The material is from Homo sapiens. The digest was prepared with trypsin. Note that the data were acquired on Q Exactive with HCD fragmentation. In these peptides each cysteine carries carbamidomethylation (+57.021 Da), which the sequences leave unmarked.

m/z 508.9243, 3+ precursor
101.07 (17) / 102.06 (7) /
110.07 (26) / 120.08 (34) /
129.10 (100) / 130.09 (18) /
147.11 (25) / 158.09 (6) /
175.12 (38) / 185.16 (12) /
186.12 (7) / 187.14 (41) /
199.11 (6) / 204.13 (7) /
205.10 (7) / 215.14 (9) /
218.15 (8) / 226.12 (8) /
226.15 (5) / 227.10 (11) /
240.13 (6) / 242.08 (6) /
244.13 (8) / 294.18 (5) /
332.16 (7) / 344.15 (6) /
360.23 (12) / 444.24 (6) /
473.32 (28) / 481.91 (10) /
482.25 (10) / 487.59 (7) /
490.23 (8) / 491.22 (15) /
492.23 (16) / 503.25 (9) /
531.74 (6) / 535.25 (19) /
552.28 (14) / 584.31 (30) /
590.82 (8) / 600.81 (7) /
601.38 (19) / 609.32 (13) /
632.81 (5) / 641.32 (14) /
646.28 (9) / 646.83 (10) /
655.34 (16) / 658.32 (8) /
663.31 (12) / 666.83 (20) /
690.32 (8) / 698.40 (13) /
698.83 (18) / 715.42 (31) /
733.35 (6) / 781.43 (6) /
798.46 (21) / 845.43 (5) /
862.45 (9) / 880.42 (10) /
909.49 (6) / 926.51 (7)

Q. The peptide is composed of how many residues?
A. The peptide has 13 residues.

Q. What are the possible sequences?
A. KDSGFQM(+15.99)NQLRGK 99%

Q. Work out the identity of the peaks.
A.
mz,ion
147.11,y1+
204.13,y2+
360.23,y3+
473.32,y4+
601.38,y5+
715.42,y6+
862.45,y7+
641.32,y11++
698.83,y12++
244.13,b2+
535.25,b5+
663.31,b6+
332.16,b6++
129.10,y1-H2O+
130.09,y1-NH3+
186.12,y2-H2O+
698.40,y6-NH3+
798.46,y7-CH4SO+
845.43,y7-NH3+
926.51,y8-CH4SO+
609.32,y11-CH4SO++
632.81,y11-NH3++
666.83,y12-CH4SO++
690.32,y12-NH3++
226.12,b2-H2O+
227.10,b2-NH3+
646.28,b6-NH3+
487.59,parent-CH4SO+++
503.25,parent-NH3+++
101.07,imm Q
120.08,imm F

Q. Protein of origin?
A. Serotransferrin (TF, P02787), residues 122 to 134.